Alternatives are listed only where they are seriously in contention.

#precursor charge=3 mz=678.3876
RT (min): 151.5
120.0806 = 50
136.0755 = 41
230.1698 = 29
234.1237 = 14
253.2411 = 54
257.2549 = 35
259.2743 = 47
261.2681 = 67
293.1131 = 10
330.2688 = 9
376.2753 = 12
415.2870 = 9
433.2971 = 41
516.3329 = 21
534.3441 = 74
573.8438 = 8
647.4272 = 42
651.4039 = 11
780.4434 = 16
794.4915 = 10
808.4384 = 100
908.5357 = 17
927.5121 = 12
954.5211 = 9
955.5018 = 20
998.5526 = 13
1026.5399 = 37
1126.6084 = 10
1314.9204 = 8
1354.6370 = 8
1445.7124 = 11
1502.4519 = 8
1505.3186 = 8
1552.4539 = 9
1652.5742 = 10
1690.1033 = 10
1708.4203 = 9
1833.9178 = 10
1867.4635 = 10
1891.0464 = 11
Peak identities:
m/z 376.2753: y1 +K[TMT6plex]
m/z 433.2971: y2 +G
m/z 534.3441: y3 +T
m/z 647.4272: y4 +I
m/z 794.4915: y5 +F
m/z 908.5357: y6 +N
m/z 415.2870: b2 +K[TMT6plex]G
m/z 516.3329: b3 +T
m/z 808.4384: b5 +YE
m/z 955.5018: b6 +F
m/z 1026.5399: b7 +A
m/z 330.2688: a1
m/z 780.4434: a5
m/z 927.5121: a6
m/z 998.5526: a7
m/z 293.1131: internal YE
m/z 120.0806: F immonium
m/z 136.0755: Y immonium
m/z 230.1698: tag ion
Best hit: K[TMT6plex]GTYEFAVNFITGK[TMT6plex] - confident
PTMs: a TMT 6/10/11-plex tag on K1 and a TMT 6/10/11-plex tag on K14
Monoisotopic mass: 2032.1399 Da
Precursor mass error: +0.5 ppm
Matched intensity: 61%
Bond coverage: 11 of 13

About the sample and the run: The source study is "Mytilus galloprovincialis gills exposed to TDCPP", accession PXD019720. The biological source of the sample is Mytilus galloprovincialis. Experimental condition: run type: fraction series; material: gills; mixed conditions: control, solvent control (acetone) and TDCPP 10 µg/L at 7 and 28 days; extract: high pH reversed-phase peptide fraction; fraction: fraction 7. enzyme=trypsin. Acquisition instrument: LTQ Orbitrap Elite.